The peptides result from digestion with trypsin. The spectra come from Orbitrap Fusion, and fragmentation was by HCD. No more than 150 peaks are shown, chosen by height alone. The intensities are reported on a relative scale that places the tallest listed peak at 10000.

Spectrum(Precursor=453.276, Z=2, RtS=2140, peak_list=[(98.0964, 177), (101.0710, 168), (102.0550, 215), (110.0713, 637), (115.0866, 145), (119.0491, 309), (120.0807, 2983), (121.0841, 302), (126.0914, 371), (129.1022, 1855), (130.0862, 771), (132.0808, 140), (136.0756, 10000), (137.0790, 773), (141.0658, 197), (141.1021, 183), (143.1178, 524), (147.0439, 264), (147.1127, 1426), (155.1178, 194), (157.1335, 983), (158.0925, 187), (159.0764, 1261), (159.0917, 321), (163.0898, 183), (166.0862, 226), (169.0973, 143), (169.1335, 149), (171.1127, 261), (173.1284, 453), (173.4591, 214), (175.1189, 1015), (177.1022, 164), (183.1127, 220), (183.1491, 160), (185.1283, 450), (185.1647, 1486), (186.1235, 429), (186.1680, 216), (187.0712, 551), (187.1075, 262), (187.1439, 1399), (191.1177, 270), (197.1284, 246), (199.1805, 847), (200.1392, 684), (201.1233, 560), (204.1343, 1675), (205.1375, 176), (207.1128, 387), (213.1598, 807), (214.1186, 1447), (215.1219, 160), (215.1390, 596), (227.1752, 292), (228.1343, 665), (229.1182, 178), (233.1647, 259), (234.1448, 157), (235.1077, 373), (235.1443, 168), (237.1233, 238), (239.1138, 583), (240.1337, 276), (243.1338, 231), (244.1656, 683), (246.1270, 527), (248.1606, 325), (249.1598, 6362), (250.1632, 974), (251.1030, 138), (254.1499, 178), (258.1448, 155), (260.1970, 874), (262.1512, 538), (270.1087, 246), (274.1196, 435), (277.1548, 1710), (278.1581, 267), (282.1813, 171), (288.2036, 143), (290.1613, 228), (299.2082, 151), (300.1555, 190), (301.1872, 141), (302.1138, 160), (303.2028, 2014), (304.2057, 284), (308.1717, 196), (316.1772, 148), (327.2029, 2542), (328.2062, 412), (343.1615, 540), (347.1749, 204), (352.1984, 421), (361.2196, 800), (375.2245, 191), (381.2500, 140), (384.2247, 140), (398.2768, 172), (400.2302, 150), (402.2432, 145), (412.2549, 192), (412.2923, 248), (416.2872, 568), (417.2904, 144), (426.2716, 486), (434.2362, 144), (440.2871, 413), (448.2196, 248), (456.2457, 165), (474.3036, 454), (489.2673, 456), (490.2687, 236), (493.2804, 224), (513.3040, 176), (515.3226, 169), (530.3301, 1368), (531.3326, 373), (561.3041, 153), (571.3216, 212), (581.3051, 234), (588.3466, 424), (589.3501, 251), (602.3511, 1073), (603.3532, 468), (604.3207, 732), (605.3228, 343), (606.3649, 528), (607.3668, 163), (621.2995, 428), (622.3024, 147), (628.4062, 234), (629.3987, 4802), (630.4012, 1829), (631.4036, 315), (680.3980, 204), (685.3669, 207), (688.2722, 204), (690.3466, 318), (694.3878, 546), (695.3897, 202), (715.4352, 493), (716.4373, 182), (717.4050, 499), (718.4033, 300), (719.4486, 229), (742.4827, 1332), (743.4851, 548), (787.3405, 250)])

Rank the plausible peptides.
YLVNIVGK (very high)

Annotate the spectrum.
mz,ion
129.10,y1-H2O
130.09,y1-NH3
136.08,Imm-Y
137.08,Imm-Y M+1
147.11,y1
185.16,internal-LV-CO
186.12,y2-H2O
186.17,internal-LV-CO M+1
187.11,y2-NH3
200.14,internal-NI-CO
204.13,y2
205.14,y2 M+1
213.16,internal-LV
214.12,internal-VN
215.12,internal-VN M+1
228.13,internal-NI
249.16,a2
250.16,a2 M+1
277.15,b2
278.16,b2 M+1
303.20,y3
304.21,y3 M+1
327.20,internal-LVN
328.21,internal-LVN M+1
384.22,internal-NIVG
398.28,y4-H2O
416.29,y4
417.29,y4 M+1
426.27,internal-VNIV
440.29,internal-LVNI
513.30,y5-NH3
530.33,y5
531.33,y5 M+1
629.40,y6
630.40,y6 M+1
631.40,y6 M+2
742.48,y7
743.49,y7 M+1

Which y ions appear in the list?
y1, y2, y3, y4, y5, y6 and y7.

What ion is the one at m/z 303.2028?
m/z 303.2028 = y3; the last 3 residues (VGK), charge 1+.

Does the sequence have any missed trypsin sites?
No, none.

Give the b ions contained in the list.
b2.